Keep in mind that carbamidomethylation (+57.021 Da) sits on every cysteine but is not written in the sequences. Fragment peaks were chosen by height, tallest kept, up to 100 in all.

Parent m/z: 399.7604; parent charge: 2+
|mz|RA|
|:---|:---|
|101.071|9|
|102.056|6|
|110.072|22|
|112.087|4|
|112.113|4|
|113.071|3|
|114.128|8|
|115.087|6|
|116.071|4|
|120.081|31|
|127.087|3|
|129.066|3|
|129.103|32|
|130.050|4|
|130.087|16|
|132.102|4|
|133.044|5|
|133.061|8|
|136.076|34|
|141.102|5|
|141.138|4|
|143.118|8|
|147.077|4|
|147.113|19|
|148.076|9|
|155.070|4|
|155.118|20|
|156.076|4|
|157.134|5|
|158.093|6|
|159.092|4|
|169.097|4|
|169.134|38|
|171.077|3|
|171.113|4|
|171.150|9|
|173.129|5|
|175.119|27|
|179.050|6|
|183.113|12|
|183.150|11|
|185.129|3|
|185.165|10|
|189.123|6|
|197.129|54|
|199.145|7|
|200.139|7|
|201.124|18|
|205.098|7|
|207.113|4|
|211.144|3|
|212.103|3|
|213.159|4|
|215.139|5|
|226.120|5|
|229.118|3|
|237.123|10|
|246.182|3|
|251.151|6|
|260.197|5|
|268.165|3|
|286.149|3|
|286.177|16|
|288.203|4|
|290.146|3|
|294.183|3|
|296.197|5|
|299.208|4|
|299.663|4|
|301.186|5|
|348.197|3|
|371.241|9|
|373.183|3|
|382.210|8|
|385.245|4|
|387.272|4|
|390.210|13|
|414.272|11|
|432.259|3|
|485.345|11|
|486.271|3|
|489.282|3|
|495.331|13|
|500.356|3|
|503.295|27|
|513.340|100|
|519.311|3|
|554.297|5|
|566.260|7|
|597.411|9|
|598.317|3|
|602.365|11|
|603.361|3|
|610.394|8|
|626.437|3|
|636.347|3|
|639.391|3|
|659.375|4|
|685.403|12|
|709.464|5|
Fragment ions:
m/z 189.123: y2
m/z 385.245: y4
m/z 513.340: y5
m/z 215.139: b2
m/z 286.177: b3
m/z 414.272: b4
m/z 610.394: b6
m/z 171.113: y2-H2O
m/z 197.129: b2-H2O
m/z 268.165: b3-H2O
Peptide call: TIAKPVAV (0.80)

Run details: The sample was digested using trypsin. Acquisition details: instrument Q Exactive, fragmentation HCD.